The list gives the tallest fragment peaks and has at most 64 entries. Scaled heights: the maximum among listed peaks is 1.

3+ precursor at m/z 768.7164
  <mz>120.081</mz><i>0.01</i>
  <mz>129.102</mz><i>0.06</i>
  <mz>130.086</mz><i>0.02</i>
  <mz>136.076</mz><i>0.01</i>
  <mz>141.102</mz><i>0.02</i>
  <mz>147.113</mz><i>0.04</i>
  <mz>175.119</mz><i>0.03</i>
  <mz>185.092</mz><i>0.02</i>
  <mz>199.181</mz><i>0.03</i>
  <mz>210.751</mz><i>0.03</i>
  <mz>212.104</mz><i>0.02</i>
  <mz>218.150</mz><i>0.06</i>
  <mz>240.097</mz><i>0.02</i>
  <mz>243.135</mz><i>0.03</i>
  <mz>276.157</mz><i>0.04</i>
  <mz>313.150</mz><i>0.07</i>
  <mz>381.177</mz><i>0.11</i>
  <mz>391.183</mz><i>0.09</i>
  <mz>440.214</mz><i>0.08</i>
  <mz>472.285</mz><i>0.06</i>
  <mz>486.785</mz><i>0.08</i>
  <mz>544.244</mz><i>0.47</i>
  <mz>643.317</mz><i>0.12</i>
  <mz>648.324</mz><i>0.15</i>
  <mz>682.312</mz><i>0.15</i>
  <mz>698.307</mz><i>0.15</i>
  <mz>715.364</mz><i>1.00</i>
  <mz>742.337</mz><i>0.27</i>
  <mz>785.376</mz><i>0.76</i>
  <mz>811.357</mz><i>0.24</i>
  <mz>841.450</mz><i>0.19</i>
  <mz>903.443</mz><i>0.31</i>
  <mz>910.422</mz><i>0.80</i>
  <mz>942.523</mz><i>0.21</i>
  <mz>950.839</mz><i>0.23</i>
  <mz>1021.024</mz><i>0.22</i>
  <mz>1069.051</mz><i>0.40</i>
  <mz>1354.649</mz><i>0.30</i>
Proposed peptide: KSVLLEGNTPSQM(+15.99)STPNLDEK
Probability: 0.90
Calculated mass: 2303.1315 Da
Precursor neutral mass: 2303.127 Da
Order not fixed by the main ion series: K1-T9, P10-M13, S14-T15, P16-L18
Assignments: [(147.113, "y(1)+"), (276.157, "y(2)+"), (391.183, "y(3)+"), (715.364, "y(6)+"), (903.443, "y(8)+"), (942.523, "b(9)+"), (129.102, "y(1)-H2O+"), (130.086, "y(1)-NH3+"), (313.150, "int NTP"), (440.214, "int PNLD")]

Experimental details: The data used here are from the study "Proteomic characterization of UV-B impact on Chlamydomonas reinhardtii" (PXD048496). Taxonomy: Chlamydomonas reinhardtii. Digestion: trypsin. Analysis was carried out on Q Exactive HF.